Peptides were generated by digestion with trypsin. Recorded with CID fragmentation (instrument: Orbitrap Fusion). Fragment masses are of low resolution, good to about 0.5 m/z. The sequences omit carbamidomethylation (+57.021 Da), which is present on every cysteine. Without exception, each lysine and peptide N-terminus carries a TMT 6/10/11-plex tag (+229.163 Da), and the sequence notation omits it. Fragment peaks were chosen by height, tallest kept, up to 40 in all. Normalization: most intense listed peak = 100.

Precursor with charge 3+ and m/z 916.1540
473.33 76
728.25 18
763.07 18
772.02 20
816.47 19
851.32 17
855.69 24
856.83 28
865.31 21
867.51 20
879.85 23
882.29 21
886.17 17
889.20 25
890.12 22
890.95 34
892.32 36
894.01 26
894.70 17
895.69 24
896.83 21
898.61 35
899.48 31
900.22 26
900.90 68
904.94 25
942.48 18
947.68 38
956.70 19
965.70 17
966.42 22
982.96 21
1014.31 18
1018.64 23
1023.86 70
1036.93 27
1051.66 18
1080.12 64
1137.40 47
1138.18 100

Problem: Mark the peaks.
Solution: 473.33 [y2]; 1023.86 [b16²⁺]; 900.90 [b14²⁺]; 1080.12 [b17²⁺]; 1137.40 [b18²⁺]; 947.68 [y6]; 1018.64 [y7]; 966.42 [b15²⁺]; 865.31 [b13²⁺]; 772.02 [b12²⁺]; 816.47 [y5]; 763.07 [b12-H2O²⁺]

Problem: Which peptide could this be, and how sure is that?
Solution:
* LGQTHLALMNFSWAMDLDPK (0.99)

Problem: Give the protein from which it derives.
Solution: Cell division cycle protein 27 homolog (CDC27, P30260), residues 750 to 769.